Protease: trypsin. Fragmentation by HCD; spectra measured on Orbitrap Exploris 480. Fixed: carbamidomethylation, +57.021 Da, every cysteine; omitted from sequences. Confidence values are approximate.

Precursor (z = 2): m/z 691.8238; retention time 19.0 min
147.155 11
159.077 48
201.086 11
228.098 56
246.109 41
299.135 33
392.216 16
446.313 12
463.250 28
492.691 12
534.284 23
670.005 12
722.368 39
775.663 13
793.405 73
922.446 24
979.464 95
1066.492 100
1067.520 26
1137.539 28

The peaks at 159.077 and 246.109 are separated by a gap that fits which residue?
gap=87.032; residue=serine (S); residue mass=87.032

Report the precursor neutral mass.
Take the m/z, subtract 1.00728, multiply what remains by 2, and you get 1381.633 Da.

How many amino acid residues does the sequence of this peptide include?
16 residues.

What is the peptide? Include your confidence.
SASASGEASTAAGTSK - 99%

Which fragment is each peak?
1066.49 y12, 979.46 y11, 793.41 y9, 228.10 b3-H2O, 159.08 b2, 246.11 b3, 722.37 y8, 299.14 b4-H2O, 1137.54 y13, 463.25 y5, 922.45 y10, 534.28 y6, 392.22 y4, 201.09 int EA

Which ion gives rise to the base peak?
m/z 1066.492 is y12: the last 12 residues (SGEASTAAGTSK), charge 1+.

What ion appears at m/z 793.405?
m/z: 793.405 | Ion: y9 | Description: the last 9 residues (ASTAAGTSK), charge 1+